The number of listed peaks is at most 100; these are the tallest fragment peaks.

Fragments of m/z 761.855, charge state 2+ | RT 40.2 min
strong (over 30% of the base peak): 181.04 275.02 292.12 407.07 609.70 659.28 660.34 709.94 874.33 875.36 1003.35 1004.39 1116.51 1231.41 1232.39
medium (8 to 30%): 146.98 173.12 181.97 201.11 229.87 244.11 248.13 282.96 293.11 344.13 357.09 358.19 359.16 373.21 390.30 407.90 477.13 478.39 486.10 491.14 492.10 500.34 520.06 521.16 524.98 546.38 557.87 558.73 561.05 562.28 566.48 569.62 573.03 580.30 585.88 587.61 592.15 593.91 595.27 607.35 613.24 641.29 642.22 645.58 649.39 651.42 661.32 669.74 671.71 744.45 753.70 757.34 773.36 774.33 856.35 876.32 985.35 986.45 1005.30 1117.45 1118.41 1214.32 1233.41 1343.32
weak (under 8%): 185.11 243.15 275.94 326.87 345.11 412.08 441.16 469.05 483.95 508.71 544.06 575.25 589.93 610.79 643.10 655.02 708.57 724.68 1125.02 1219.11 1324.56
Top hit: YQDLETNPANETK [very high, 99%]
Formula: C64H99N17O26
Theoretical neutral mass: 1521.6947 Da
Bonds covered: 10 of 12
From protein: Acetyltransferase, GNAT family (HMPREF0389_00057, D6GR53)
Position in protein: 31-43
Measured neutral mass: 1521.695 Da
Order taken from the database: Y1-Q2, N10-E11
Assigned peaks: y1 = 146.98; y2 = 248.13; b2-NH3 = 275.02; b2 = 292.12; b3 = 407.07; b3 isotope = 407.90; y4 = 491.14; b4 = 520.06; y10 2+ = 558.73; y5 = 562.28; y6-H2O = 641.29; y6-NH3 = 642.22; y6-NH3 isotope = 643.10; y6 = 659.28; y6 isotope = 660.34; y7 = 773.36; y7 isotope = 774.33; y8-H2O = 856.35; y8 = 874.33; y8 isotope = 875.36; y9-H2O = 985.35; y9-H2O isotope = 986.45; y9 = 1003.35; y9 isotope = 1004.39; y10 = 1116.51; y10 isotope = 1117.45; y11 = 1231.41; y11 isotope = 1232.39

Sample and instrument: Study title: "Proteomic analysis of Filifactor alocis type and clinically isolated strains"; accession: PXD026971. Origin (species): Filifactor alocis. Conditions of this sample: material: cells; medium: fastidious anaerobe agar; time: 3 days; extract: tryptic digest (PreOmics iST). Enzyme used for proteolysis: trypsin. Instrument used: Orbitrap Fusion. Fragmentation used: HCD. Low-resolution MS/MS; allow 0.5 m/z on fragment masses.